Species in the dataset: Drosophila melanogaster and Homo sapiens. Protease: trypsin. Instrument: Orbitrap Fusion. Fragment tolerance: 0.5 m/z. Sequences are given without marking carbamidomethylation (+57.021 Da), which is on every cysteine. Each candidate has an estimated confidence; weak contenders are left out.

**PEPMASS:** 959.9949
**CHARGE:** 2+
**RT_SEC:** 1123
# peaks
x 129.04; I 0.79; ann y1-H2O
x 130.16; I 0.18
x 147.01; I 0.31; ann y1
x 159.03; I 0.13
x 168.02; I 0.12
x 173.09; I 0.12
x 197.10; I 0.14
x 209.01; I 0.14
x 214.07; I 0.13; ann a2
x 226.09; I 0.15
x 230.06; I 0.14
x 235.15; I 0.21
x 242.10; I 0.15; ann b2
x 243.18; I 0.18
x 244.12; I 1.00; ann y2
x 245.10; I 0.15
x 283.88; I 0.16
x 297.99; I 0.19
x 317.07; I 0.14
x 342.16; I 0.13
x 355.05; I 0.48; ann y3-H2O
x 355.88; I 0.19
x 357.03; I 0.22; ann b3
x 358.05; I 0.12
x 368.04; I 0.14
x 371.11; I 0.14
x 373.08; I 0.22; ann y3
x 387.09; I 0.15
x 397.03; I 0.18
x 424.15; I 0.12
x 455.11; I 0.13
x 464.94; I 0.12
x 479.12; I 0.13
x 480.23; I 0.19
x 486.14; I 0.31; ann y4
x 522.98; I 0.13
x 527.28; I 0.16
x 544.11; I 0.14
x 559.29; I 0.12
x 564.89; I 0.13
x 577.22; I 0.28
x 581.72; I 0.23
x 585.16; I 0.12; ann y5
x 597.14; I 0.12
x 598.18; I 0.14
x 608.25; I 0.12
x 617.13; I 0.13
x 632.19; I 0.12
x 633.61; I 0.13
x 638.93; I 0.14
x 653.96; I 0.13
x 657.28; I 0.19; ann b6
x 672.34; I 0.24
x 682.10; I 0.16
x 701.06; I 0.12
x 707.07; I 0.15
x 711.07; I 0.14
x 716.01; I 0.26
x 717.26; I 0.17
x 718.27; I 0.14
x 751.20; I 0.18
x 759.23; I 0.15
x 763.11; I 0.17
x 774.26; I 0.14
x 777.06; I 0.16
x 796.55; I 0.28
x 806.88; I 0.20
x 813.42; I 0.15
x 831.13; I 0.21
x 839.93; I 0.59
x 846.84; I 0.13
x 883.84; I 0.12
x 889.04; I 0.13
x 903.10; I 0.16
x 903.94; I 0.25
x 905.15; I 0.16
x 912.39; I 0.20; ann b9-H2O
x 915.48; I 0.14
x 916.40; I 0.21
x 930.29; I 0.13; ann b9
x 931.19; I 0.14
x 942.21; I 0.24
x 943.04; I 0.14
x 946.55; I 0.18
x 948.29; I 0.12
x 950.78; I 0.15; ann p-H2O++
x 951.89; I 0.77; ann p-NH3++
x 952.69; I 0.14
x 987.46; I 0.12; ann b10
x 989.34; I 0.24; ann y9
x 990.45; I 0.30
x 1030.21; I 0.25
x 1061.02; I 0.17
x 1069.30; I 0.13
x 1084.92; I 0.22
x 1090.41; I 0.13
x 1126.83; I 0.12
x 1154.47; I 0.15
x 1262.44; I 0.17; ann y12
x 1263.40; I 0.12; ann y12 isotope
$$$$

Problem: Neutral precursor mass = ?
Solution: Neutral mass = 2 × (m/z − 1.00728) = 1917.975 Da.

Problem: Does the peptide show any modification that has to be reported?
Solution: No, there is none to report.

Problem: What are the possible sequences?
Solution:
  IKDNSVSSVGSEMVIEPK (99%)

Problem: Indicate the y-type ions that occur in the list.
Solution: y1, y2, y3, y4, y5, y9 and y12.

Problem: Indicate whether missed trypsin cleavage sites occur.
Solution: 1 left uncut: after K2.